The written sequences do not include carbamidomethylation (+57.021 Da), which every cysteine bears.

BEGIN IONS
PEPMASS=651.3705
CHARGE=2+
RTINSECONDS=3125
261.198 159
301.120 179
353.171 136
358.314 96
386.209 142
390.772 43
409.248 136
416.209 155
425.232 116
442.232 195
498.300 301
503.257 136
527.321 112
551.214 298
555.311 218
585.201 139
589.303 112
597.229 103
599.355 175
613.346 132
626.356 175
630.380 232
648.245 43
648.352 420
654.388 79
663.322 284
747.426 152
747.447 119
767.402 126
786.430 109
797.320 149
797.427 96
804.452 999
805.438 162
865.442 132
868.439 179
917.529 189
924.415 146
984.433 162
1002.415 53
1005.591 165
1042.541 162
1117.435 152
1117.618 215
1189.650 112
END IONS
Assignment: IAEALGVSAETIK
Match confidence: very high, 99%
Modified residues: none
Chemical formula: C57H100N14O20
Calculated mass: 1300.7238 Da
Matched intensity: 37%
Backbone bonds with an ion: 6 of 12
Protein match: Transcriptional regulator, XRE family (Fjoh_0686, A5FM45)
Location: 55-67
Protein's organism: Flavobacterium johnsoniae
Fragment assignments: y6 at 648.35, y7 at 747.43, y8 at 804.45, y9 at 917.53, y11 at 1117.62, b5 at 498.30, b6 at 555.31, b7 at 654.39, b11 at 1042.54, y8-H2O at 786.43, a6 at 527.32

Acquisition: Source species: Flavobacterium johnsoniae. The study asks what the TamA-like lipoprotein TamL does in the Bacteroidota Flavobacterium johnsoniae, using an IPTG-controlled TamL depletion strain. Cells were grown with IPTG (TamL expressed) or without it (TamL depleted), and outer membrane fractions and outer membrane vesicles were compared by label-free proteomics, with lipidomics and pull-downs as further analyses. Recorded for this sample: medium: CYE medium. Digestion of the proteins employed trypsin. Instrument: timsTOF Pro.